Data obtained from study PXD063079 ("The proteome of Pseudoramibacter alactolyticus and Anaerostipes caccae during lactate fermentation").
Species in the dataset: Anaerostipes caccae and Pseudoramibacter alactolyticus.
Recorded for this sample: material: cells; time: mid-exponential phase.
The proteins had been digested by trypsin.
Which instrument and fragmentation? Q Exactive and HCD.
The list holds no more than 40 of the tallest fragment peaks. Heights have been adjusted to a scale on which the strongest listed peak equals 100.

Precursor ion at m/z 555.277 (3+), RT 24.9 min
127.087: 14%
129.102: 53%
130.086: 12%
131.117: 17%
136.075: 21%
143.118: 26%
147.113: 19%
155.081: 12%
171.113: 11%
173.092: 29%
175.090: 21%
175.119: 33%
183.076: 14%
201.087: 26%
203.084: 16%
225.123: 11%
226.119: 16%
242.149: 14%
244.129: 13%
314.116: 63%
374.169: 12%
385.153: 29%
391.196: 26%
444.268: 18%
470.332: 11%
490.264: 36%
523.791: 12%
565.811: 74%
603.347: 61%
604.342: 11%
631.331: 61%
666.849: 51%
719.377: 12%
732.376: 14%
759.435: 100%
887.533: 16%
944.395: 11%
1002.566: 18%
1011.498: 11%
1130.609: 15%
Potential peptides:
  EAMAMGADKGVLVTDR, probability 0.99
Modified residues: none | Theoretical neutral mass: 1662.8069 Da | Matched intensity: 73% | From protein: Electron transfer flavoprotein small subunit (ANACAC_00252, B0M9N0) | Species: Anaerostipes caccae | Observed mass: 1662.809 Da | Order not fixed by the main ion series: E1-A2, G6-A7, G10-V11, T14-D15
Ions assigned:
mz,ion
759.435,y7
565.811,y11(2+)
314.116,b3-18
631.331,y12(2+)
603.347,y5
666.849,y13(2+)
490.264,y4
175.119,y1
385.153,b4-18
173.092,a2
201.087,b2
391.196,y3
175.090,internal AM-28
1002.566,y9
444.268,y8(2+)
203.084,internal AM
887.533,y8
1130.609,y11
183.076,b2-18
732.376,y14(2+)
244.129,internal DK
374.169,y3-17
944.395,b10-18